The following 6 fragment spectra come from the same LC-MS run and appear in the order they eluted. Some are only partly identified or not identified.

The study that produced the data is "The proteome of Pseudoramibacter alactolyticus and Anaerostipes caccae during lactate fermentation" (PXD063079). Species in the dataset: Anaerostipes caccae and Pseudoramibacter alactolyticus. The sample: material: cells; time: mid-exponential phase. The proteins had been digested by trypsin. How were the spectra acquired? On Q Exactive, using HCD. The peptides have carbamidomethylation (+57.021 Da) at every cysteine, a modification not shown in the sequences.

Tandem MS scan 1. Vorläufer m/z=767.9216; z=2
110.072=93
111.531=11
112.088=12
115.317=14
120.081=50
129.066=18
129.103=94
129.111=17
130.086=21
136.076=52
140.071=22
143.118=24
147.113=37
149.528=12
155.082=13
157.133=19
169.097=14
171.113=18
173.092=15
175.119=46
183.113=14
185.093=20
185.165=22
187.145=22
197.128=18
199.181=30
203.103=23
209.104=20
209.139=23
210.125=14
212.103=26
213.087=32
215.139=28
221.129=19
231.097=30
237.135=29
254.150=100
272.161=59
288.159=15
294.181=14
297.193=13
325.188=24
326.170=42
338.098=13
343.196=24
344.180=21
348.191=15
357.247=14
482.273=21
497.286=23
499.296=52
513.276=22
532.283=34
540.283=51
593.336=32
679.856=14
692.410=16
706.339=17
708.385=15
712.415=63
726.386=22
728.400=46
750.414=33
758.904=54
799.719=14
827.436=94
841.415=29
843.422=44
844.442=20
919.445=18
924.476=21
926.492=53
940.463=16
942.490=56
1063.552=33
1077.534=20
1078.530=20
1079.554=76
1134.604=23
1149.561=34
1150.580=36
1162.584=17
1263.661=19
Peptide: unassigned

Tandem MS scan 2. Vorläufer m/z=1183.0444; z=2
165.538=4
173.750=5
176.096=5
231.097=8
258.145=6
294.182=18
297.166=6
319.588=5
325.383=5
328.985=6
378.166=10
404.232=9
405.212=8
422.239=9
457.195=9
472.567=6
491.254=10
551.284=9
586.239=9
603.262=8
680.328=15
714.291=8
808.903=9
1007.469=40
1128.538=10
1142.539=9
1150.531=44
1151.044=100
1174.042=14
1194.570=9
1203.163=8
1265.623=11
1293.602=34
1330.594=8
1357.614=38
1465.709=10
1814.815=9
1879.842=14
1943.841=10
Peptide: TEFLFM[Oxidation]DRDSVPTEEEQFK at M+1 - 0.90
Ion assignments: {"1007.469": "y8", "1357.614": "b11", "294.182": "y2", "680.328": "y5", "1174.042": "p-17^2", "378.166": "b3", "491.254": "b4", "422.239": "y3", "586.239": "PTEEE internal", "551.284": "y4", "404.232": "y3-18", "457.195": "PTEE internal", "231.097": "b2", "714.291": "PTEEEQ internal", "405.212": "y3-17"}

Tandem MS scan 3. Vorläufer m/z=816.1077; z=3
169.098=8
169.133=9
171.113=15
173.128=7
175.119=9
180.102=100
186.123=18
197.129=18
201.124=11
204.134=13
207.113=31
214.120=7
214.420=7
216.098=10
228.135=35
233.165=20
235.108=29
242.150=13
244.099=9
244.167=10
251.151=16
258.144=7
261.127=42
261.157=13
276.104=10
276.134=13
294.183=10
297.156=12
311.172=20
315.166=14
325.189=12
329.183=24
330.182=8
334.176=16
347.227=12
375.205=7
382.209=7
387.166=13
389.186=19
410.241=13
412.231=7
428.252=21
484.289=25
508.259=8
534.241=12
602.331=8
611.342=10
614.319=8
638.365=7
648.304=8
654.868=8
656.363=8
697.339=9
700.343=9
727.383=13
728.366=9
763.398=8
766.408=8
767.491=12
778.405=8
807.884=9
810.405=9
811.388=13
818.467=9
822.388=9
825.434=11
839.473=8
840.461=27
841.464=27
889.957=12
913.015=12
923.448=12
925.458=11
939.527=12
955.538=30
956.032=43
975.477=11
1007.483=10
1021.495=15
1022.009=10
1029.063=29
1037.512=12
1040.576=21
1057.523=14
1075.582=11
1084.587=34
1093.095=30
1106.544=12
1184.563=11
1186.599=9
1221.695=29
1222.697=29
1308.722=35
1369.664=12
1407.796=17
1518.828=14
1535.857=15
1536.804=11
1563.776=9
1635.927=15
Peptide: IM[Oxidation]QFGAFVQVSPNKDGLIHISK at M+1 - 0.99
Ion assignments: {"956.032": "y18^2 M+1", "261.127": "b2", "1308.722": "y12", "1084.587": "y20-17^2", "1093.095": "y20^2", "955.538": "y18^2", "1029.063": "y19^2", "1222.697": "y11 M+1", "1221.695": "y11", "484.289": "y4", "389.186": "b3", "197.129": "b2-64", "1407.796": "y13", "1535.857": "y14", "1518.828": "y14-17", "315.166": "QVS internal", "276.134": "FGA internal", "811.388": "b7", "325.189": "b3-64", "347.227": "y3", "297.156": "QVS-18 internal", "654.868": "y12^2", "375.205": "FVQ internal"}

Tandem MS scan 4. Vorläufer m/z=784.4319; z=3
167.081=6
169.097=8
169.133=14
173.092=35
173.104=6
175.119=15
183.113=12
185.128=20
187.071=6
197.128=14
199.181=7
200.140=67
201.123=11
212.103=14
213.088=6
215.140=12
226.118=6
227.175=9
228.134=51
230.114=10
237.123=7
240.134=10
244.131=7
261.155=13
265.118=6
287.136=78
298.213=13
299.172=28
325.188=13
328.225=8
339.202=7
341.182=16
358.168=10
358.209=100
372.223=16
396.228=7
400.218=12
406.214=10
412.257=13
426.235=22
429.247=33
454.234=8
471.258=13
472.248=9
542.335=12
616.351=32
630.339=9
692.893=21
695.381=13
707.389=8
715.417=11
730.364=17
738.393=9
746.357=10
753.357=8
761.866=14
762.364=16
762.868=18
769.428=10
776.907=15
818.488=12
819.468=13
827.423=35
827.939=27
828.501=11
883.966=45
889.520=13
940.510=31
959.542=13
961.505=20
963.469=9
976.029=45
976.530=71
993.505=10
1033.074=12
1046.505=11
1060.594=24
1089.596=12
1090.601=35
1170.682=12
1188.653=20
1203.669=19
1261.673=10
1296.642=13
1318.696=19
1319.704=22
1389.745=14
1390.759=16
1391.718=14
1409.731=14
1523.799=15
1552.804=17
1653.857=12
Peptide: TANIALLTYADGEKAYIIAPNK at M+1 - 0.99
Ion assignments: {"358.209": "y3", "287.136": "b3", "976.530": "y18^2 M+1", "976.029": "y18^2", "883.966": "y16^2", "827.423": "y15^2", "173.092": "b2", "429.247": "y4", "940.510": "y17^2", "299.172": "ANI internal", "1319.704": "y12 M+1", "961.505": "b18^2", "1203.669": "y11", "1318.696": "y12", "1552.804": "y14", "372.223": "a4", "341.182": "y3-17", "1390.759": "y13 M+1", "776.907": "y14^2", "1389.745": "y13", "471.258": "b5", "412.257": "NIAL internal", "261.155": "y2", "695.381": "y13^2", "889.520": "y8", "298.213": "IAL internal", "1653.857": "y15", "400.218": "b4", "818.488": "y7", "542.335": "y5", "1089.596": "y20^2", "454.234": "b5-17", "328.225": "LLT internal", "396.228": "IAPN internal", "244.131": "y2-17"}

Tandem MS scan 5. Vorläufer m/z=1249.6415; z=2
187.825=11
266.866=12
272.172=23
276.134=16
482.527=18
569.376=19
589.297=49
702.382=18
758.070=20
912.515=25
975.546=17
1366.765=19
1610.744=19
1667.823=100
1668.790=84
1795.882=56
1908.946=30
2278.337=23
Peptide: GAFLEAIKGSTTYMDEVDVVVPR at M+1 - 0.90
Ion assignments: {"1795.882": "y16", "589.297": "b6", "1908.946": "y17", "912.515": "y8", "272.172": "y2", "569.376": "y5", "702.382": "b7", "276.134": "b3"}

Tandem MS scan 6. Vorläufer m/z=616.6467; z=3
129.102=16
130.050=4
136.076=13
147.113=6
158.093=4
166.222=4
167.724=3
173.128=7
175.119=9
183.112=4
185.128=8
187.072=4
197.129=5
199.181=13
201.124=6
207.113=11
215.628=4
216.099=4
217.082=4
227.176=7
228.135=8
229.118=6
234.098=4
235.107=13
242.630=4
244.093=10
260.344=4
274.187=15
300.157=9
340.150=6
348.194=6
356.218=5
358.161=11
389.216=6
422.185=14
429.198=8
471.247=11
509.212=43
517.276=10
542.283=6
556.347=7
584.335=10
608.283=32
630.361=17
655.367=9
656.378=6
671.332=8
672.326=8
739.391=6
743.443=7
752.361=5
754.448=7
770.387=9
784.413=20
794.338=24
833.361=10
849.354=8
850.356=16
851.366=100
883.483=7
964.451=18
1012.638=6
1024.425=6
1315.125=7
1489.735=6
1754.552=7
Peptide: ILEDLAEVLGGEVSCSR at M+1 - 0.99
Ion assignments: {"851.366": "y8", "509.212": "y4", "608.283": "y5", "794.338": "y7", "784.413": "b7", "964.451": "y9", "422.185": "y3", "199.181": "a2", "358.161": "LED internal", "471.247": "b4", "584.335": "b5", "244.093": "GGE internal", "833.361": "y8-18", "655.367": "b6", "175.119": "y1", "300.157": "DLA internal", "185.128": "LA internal", "228.135": "LGG internal", "429.198": "EDLA internal", "227.176": "b2", "883.483": "b8", "201.124": "DL-28 internal", "229.118": "DL internal", "340.150": "LED-18 internal", "356.218": "b3", "187.072": "GE internal", "158.093": "y1-17"}